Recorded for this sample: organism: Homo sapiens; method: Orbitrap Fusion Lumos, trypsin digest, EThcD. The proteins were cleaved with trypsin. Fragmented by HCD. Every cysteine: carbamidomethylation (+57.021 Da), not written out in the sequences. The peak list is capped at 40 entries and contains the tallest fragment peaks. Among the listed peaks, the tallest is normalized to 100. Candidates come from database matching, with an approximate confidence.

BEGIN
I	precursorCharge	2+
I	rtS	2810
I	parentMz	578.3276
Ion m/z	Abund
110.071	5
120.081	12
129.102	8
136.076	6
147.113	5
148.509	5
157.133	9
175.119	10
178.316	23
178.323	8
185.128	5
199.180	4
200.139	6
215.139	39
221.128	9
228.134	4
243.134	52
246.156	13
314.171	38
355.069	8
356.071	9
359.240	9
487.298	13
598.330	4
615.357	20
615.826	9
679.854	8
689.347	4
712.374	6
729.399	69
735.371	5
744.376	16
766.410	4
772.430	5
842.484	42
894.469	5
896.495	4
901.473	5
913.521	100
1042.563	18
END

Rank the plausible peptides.
LEALNQQLAR 99%

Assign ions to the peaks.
[(175.12, "y1 +R"), (246.16, "y2 +A"), (359.24, "y3 +L"), (487.30, "y4 +Q"), (615.36, "y5 +Q"), (729.40, "y6 +N"), (842.48, "y7 +L"), (913.52, "y8 +A"), (1042.56, "y9 +E"), (243.13, "b2 +LE"), (314.17, "b3 +A"), (598.33, "y5-NH3"), (712.37, "y6-NH3"), (896.50, "y8-NH3"), (215.14, "a2"), (157.13, "int AL-CO"), (185.13, "int AL"), (200.14, "int LN-CO"), (228.13, "int LN")]

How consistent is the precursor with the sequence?
The theoretical value, m/z 578.3277, yields a relative error of -0.1 ppm.

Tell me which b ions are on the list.
b2 and b3.

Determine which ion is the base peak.
m/z 913.521 is identified as y8, representing the last 8 residues (ALNQQLAR), charge 1+.